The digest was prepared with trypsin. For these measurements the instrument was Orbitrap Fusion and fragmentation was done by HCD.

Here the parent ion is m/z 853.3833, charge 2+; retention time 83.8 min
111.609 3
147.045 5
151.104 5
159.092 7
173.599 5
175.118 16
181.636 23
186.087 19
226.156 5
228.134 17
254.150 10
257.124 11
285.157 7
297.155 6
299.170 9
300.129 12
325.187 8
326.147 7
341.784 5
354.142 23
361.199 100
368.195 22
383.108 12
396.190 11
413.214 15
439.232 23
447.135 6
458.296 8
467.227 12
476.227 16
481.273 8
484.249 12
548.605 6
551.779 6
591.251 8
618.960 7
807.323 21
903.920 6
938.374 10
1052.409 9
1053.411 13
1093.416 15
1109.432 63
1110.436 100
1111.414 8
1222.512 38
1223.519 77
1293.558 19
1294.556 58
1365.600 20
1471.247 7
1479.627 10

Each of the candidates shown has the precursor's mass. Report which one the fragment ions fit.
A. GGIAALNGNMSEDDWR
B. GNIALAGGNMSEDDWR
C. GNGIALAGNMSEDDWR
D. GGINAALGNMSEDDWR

D
Matches among the b and y ions: 10 for A, 9 for B, 10 for C and 13 for D.

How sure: confident
Ion assignments: 159.09 = imm. W; 175.12 = y1; 228.13 = b3; 257.12 = int(NAA); 285.16 = int(GIN); 299.17 = int(INA); 361.20 = y2; 396.19 = b5-NH3; 413.21 = b5; 447.14 = int(SEDD); 467.23 = b6-NH3; 476.23 = y3; 484.25 = b6; 591.25 = y4; 807.32 = y6; 938.37 = y7; 1052.41 = y8; 1109.43 = y9; 1222.51 = y10; 1293.56 = y11